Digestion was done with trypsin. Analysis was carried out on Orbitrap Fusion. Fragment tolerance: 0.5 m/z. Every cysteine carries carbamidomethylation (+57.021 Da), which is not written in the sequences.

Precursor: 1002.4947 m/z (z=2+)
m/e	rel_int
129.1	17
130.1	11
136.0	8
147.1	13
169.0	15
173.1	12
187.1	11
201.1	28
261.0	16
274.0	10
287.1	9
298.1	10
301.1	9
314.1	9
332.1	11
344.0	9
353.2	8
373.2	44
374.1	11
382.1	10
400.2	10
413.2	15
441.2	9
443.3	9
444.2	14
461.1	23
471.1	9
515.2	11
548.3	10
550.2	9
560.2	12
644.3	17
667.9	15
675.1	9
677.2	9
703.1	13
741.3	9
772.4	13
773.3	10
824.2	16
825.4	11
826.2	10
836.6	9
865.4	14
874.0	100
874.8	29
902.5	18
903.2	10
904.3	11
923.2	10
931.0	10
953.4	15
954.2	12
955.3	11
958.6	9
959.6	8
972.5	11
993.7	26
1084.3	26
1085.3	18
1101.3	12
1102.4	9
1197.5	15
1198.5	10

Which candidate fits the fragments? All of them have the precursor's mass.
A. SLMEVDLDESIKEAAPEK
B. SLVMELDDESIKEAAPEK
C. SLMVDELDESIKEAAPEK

Which one? A, SLMEVDLDESIKEAAPEK. Matches (b and y ions) = 18 for A, 14 for B and 16 for C.

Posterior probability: 0.99
Fragment ions: 129.1 y1-H2O, 147.1 y1, 173.1 a2, 201.1 b2, 314.1 b3-H2O, 332.1 b3, 373.2 y3, 374.1 y3 M+1, 444.2 y4, 461.1 b4, 515.2 y5, 560.2 b5, 644.3 y6, 675.1 b6, 772.4 y7, 902.5 y16 2+, 972.5 y9, 993.7 p-H2O 2+